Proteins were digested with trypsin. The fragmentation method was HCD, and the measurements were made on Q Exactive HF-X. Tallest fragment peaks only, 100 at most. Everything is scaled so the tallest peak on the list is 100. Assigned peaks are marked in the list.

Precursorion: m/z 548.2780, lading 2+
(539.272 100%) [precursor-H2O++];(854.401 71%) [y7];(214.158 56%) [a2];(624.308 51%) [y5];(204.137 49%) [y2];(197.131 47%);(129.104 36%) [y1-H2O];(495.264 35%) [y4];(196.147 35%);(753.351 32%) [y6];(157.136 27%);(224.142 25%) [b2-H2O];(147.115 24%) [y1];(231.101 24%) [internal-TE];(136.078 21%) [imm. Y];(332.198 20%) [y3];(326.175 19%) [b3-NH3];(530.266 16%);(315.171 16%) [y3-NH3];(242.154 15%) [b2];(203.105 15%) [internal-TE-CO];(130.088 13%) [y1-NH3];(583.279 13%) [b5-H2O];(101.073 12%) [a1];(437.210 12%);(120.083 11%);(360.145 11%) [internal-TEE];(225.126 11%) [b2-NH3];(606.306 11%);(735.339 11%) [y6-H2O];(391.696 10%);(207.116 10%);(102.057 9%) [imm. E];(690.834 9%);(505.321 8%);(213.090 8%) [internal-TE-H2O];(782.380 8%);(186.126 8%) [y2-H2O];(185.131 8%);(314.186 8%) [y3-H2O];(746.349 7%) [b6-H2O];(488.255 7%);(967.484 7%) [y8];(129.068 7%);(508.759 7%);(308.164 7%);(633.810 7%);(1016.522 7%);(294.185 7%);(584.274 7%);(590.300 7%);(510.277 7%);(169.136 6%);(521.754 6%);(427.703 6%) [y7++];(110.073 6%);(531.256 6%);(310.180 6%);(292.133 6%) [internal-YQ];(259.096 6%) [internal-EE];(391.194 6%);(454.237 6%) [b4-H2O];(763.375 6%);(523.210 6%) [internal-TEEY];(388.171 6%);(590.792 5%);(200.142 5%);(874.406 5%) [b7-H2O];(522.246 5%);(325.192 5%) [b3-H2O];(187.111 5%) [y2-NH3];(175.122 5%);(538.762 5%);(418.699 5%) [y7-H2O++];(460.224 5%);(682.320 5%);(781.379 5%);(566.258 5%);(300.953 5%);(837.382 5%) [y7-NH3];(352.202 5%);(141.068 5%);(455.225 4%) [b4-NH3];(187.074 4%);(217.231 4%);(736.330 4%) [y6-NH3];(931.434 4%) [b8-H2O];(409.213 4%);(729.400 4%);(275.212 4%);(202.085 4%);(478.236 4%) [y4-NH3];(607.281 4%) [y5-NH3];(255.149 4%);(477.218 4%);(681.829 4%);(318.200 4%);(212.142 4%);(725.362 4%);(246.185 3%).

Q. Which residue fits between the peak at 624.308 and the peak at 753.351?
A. Measured gap 129.043 versus residue mass 129.043: a match to glutamate (E).

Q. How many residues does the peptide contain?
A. Its length is 9 residues.

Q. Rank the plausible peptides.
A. QLTEEYQGK
Est. probability: 0.99

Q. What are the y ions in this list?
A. y1, y2, y3, y4, y5, y6, y7 and y8.

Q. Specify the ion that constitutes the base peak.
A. m/z: 539.272 | Ion: precursor-H2O++ | Description: the whole peptide after loss of water

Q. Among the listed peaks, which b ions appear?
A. b2.